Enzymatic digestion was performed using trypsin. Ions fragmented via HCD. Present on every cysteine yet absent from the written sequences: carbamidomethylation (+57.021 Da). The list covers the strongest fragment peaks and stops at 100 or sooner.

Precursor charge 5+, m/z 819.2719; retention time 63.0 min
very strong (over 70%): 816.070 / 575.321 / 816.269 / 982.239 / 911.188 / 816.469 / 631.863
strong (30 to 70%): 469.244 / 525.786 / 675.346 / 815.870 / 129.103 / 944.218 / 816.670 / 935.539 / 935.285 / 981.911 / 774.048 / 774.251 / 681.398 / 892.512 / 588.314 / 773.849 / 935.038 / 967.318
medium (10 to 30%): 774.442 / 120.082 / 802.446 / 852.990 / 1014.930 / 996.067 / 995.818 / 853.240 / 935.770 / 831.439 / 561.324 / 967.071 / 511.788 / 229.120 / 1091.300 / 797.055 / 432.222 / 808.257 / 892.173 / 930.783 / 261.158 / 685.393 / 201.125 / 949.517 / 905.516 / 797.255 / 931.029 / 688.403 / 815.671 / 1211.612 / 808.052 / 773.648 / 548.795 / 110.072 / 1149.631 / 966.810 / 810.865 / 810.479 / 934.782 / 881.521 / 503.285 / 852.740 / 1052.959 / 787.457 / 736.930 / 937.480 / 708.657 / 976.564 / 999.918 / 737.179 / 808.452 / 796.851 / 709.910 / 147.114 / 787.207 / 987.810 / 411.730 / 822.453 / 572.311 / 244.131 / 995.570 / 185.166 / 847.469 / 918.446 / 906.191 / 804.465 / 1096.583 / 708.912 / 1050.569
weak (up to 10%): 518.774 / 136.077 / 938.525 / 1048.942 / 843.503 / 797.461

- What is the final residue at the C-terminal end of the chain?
  The residue is lysine (K).

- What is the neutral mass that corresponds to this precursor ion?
  4091.323 Da, obtained as 5 × (m/z − 1.00728).

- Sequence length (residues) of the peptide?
  Residues: 36.

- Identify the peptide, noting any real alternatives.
  LDKSQIHDIVLVGGSTRIPKIQKLLQDFFNGKELNK
Confidence: 99%
Other possibilities: none

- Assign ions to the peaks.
  147.114	y1 +K
261.158	y2 +N
503.285	y4 +EL
688.403	y6 +GK
802.446	y7 +N
949.517	y8 +F
1096.583	y9 +F
548.795	y9²⁺
1211.612	y10 +D
847.469	y14²⁺
810.479	y20³⁺
892.173	y23³⁺ +GST
911.188	y24³⁺ +G
944.218	y25³⁺ +V
981.911	y26³⁺ +L
1014.930	y27³⁺ +V
773.648	y34⁵⁺
229.120	b2 +LD
572.311	b5 +KSQ
685.393	b6 +I
822.453	b7 +H
411.730	b7²⁺
937.480	b8 +D
469.244	b8²⁺
1050.569	b9 +I
525.786	b9²⁺
1149.631	b10 +V
575.321	b10²⁺
631.863	b11²⁺ +L
681.398	b12²⁺ +V
709.910	b13²⁺ +G
129.103	y1-H2O
244.131	y2-NH3
201.125	a2
815.671	precursor-H2O⁵⁺
815.870	precursor-NH3⁵⁺
110.072	H immonium
120.082	F immonium
773.849	y34⁵⁺+i
774.048	y34⁵⁺+2i
774.251	y34⁵⁺+3i
816.070	precursor-NH3⁵⁺+i
816.269	precursor-NH3⁵⁺+2i
816.469	precursor-NH3⁵⁺+3i
892.512	y23³⁺+i
982.239	y26³⁺+i